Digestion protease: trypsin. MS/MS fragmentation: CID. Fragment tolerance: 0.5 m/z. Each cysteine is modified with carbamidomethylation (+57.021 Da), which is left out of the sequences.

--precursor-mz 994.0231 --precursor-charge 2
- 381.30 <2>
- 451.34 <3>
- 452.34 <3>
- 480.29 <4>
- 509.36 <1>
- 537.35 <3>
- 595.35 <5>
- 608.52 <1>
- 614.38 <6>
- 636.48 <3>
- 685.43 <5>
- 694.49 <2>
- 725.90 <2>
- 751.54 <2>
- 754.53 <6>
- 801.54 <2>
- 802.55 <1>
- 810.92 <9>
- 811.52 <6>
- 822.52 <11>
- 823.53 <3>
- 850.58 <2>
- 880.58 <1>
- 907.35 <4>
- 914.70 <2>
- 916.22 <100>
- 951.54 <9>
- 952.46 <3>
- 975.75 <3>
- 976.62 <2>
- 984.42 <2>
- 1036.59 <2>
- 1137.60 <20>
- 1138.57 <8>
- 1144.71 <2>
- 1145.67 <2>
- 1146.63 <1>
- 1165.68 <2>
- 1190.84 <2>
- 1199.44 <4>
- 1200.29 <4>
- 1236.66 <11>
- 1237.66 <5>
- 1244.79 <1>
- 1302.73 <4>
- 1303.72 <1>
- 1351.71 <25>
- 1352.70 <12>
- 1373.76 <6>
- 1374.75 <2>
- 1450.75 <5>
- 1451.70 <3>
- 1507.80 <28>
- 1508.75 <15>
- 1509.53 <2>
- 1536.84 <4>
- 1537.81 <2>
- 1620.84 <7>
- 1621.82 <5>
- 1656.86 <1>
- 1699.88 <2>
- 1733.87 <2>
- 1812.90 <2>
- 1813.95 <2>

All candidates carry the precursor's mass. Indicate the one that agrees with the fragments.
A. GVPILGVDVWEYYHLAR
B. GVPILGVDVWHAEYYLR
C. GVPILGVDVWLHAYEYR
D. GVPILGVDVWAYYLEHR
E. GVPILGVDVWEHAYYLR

GVPILGVDVWEHAYYLR, choice E. In terms of matched b and y ions, the counts are 22 for A, 26 for B, 20 for C, 21 for D and 29 for E.

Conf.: very high, 99%
Peak annotations: 916.22: y15++, 1507.80: y12, 1351.71: y10, 1137.60: y8, 1508.75: y12 13C, 1352.70: y10 13C, 1236.66: y9, 822.52: y6, 951.54: y7, 810.92: y13++, 1138.57: y8 13C, 1620.84: y13, 754.53: y12++, 614.38: y4, 1373.76: b13, 1237.66: y9 13C, 1450.75: y11, 685.43: y5, 1621.82: y13 13C, 1536.84: b14, 1302.73: b12, 480.29: b5, 1451.70: y11 13C, 823.53: y6 13C, 952.46: y7 13C, 636.48: b7, 537.35: b6, 452.34: a5, 451.34: y3, 850.58: b9, 1165.68: b11, 1374.75: b13 13C, 751.54: b8, 1537.81: b14 13C, 1036.59: b10, 1699.88: b15, 1303.72: b12 13C